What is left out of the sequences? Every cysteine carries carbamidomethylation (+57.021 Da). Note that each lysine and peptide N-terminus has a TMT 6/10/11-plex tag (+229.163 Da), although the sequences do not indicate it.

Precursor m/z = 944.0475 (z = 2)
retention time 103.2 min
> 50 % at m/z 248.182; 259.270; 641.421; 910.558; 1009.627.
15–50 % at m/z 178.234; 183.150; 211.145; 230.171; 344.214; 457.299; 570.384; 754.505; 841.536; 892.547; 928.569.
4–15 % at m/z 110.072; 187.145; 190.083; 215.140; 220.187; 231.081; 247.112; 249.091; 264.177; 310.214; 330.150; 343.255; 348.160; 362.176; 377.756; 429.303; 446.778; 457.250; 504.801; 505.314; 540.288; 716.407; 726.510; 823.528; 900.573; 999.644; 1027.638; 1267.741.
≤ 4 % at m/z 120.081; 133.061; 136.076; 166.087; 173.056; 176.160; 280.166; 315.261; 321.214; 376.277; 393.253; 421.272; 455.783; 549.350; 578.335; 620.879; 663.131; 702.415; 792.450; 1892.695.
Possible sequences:
  NIIALSSVPLVM[+15.9949]TLGN (confidence 0.98)
Elemental formula: C81[13C]4H148N19[15N]O25S | Explained intensity: 62% | From protein: Bacillibactin exporter (ymfD, O31762) | Location: 3-18 | Precursor neutral mass: 1886.080 Da | Residues the ladder does not order: P9-L14
Fragment assignments: 133.061 y1, 173.056 y2-NH3, 183.150 internal-PL-CO, 187.145 internal-TL-CO, 190.083 y2, 211.145 internal-PL, 215.140 internal-TL, 230.171 whole tag, 231.081 internal-M[+15.9949]T-H2O, 247.112 internal-VM[+15.9949], 249.091 internal-M[+15.9949]T, 310.214 internal-VPL, 330.150 internal-VM[+15.9949]T-H2O, 344.214 b1, 348.160 internal-VM[+15.9949]T, 362.176 internal-M[+15.9949]TL, 429.303 a2, 457.250 internal-PLVM[+15.9949], 457.299 b2, 570.384 b3, 641.421 b4, 726.510 a5, 754.505 b5, 823.528 b6-H2O, 841.536 b6, 900.573 a7, 910.558 b7-H2O, 928.569 b7, 999.644 a8, 1009.627 b8-H2O, 1027.638 b8

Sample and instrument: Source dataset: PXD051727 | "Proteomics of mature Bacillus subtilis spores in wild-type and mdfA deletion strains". organism=Bacillus subtilis PY79. Peptides were produced with trypsin as the protease. The instrument in this experiment was Orbitrap Fusion.